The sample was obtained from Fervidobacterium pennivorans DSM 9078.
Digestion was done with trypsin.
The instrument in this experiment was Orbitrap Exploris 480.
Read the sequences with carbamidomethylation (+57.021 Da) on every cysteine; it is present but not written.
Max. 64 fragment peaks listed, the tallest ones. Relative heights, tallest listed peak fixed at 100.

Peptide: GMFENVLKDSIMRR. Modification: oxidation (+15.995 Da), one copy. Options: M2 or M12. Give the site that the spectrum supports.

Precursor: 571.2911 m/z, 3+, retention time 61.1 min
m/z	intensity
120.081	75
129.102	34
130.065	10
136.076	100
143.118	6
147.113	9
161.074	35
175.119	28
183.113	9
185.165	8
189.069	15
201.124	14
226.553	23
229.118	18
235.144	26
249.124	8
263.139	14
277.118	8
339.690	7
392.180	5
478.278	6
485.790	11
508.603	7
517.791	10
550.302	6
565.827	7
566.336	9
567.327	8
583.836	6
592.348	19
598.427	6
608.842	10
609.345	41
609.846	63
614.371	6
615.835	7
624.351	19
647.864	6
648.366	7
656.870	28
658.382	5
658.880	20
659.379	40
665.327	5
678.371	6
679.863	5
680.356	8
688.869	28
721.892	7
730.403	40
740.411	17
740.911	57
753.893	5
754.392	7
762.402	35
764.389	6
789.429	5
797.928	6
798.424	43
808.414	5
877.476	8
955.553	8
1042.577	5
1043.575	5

On the basis of y10^2 at 624.351, y11^2 at 688.869 and y12^2 at 762.402, the site that fits is M12, not M2. M12 is the site: GMFENVLKDSIM[Oxidation]RR.

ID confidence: 0.99
Assigned peaks: Imm-F (120.081) | a2 (161.074) | y1 (175.119) | b2 (189.069) | y5^2 (339.690) | y8-CH4SO^2 (485.790) | y12^3 (508.603) | y8^2 (517.791) | y9^2 (567.327) | y10-CH4SO^2 (592.348) | y5-CH4SO (614.371) | y10-NH3^2 (615.835) | y10^2 (624.351) | y11-CH4SO^2 (656.870) | y5 (678.371) | y11-H2O^2 (679.863) | y11-NH3^2 (680.356) | y11^2 (688.869) | y12-CH4SO^2 (730.403) | y12-NH3^2 (753.893) | y12-NH3^2 isotope (754.392) | y12^2 (762.402)